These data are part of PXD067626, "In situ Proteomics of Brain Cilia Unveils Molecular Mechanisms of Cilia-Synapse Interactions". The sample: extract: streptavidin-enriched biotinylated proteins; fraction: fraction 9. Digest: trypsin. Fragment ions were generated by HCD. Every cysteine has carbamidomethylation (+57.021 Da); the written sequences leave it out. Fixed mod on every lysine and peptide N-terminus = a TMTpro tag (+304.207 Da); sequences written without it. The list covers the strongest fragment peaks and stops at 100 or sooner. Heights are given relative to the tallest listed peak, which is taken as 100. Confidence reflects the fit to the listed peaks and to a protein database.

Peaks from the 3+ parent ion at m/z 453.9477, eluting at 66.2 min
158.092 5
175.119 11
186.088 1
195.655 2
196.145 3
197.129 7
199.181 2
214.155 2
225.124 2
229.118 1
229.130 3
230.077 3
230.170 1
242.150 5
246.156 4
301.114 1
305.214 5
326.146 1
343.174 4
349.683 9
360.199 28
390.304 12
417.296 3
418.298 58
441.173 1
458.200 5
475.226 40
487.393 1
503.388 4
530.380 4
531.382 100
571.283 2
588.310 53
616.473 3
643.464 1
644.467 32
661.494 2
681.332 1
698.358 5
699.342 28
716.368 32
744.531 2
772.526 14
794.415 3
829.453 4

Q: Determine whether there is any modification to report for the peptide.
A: No reportable modification.

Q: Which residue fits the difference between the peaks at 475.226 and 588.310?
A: Gap 113.084: leucine or isoleucine (L/I), residue mass 113.084.

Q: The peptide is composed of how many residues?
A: Length: 9 residues.

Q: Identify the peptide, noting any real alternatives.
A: ILLQIDNAR
Match confidence: probable, 95%
Runners-up: none found

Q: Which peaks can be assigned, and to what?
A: [(175.12, "y1"), (246.16, "y2"), (360.20, "y3"), (475.23, "y4"), (588.31, "y5"), (716.37, "y6"), (829.45, "y7"), (418.30, "b1"), (531.38, "b2"), (644.47, "b3"), (772.53, "b4"), (158.09, "y1-17"), (229.13, "y2-17"), (343.17, "y3-17"), (458.20, "y4-17"), (571.28, "y5-17"), (698.36, "y6-18"), (699.34, "y6-17"), (349.68, "y6-18^2"), (390.30, "a1"), (503.39, "a2"), (616.47, "a3"), (744.53, "a4"), (186.09, "int. NA"), (214.16, "int. LQ-28"), (229.12, "int. ID"), (230.08, "int. DN"), (242.15, "int. LQ"), (301.11, "int. DNA"), (305.21, "cleaved tag")]

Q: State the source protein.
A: Keratin, type I cytoskeletal 17 (Krt17, Q9QWL7), residues 155 to 163 (not unique: other genes encoding it, 4).

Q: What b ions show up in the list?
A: b1, b2, b3 and b4.

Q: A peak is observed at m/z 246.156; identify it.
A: The peak at m/z 246.156 belongs to y2, i.e. the last 2 residues (AR), charge 1+.

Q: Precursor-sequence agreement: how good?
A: From the calculated m/z, 453.9475, an error of +0.5 ppm follows.